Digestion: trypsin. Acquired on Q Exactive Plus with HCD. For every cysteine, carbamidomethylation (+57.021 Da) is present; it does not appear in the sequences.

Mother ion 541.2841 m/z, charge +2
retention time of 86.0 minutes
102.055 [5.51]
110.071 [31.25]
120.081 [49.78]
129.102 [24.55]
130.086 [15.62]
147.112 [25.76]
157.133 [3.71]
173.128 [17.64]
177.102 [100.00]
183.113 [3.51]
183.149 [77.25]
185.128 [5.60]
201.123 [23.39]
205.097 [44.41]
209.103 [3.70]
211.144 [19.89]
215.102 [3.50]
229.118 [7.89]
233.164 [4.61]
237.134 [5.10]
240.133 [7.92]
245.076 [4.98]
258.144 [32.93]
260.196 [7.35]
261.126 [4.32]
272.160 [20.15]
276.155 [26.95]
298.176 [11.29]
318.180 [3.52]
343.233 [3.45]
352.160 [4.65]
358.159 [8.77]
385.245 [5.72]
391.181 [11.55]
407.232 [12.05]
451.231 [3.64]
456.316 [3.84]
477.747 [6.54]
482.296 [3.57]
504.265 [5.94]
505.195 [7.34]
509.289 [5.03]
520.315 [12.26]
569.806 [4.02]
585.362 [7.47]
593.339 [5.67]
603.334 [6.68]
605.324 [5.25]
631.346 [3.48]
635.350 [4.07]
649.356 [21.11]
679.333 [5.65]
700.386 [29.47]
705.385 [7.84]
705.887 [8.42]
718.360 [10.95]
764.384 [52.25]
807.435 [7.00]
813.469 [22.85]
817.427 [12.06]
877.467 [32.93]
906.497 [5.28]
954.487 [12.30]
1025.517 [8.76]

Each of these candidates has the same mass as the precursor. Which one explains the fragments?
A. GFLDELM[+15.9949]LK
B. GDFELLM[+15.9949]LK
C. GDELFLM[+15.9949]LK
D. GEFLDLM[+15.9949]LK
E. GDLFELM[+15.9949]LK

A, GFLDELM[+15.9949]LK. b and y ions that find a matching peak: 9 for A, 4 for B, 4 for C, 6 for D and 5 for E.

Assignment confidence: 99%
Fragment assignments:
147.112,y1
260.196,y2
407.232,y3
520.315,y4
649.356,y5
764.384,y6
877.467,y7
205.097,b2
318.180,b3
129.102,y1-H2O
130.086,y1-NH3
343.233,y3-CH4SO
456.316,y4-CH4SO
585.362,y5-CH4SO
631.346,y5-H2O
700.386,y6-CH4SO
813.469,y7-CH4SO
177.102,a2
201.123,internal LD-CO
229.118,internal LD
245.076,internal DE
261.126,internal LM[+15.9949]
358.159,internal LDE
505.195,internal DELM[+15.9949]
102.055,imm(E)
120.081,imm(F)